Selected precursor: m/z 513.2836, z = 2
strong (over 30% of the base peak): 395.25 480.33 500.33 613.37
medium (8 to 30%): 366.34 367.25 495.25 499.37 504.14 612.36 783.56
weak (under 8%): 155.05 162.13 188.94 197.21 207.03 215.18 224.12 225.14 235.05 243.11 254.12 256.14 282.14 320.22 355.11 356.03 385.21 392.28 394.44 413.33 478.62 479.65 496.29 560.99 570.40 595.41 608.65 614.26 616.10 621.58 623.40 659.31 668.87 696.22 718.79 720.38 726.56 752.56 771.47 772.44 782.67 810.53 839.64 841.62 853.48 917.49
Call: ELGLIDETK(+8)
Probability: 99%
Precursor mass error: -0.5 ppm; Protein: Aspartate--tRNA ligase (aspS, A6QHH2); Taxon: Staphylococcus aureus; Observed mass: 1024.553 Da
Annotated peaks: 256.14 -> y(2), 385.21 -> y(3), 500.33 -> y(4), 613.37 -> y(5), 726.56 -> y(6), 783.56 -> y(7), 392.28 -> y(7)++, 243.11 -> b(2), 413.33 -> b(4), 367.25 -> y(3)-H2O, 595.41 -> y(5)-H2O, 225.14 -> b(2)-H2O, 395.25 -> b(4)-H2O, 623.40 -> b(6)-H2O, 853.48 -> b(8)-H2O, 215.18 -> a(2), 504.14 -> parent-H2O++, 614.26 -> y(5) 13C

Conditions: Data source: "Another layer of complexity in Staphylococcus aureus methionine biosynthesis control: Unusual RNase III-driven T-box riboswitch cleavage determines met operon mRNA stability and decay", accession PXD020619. Taxon: Staphylococcus aureus subsp. aureus str. Newman. Sample details: strain: Newman; material: cells; medium: chemically defined medium without methionine; treatment: methionine addition after methionine deprivation; dose: 10 mM methionine. Protease used: trypsin. Low-resolution MS/MS; allow 0.5 m/z on fragment masses.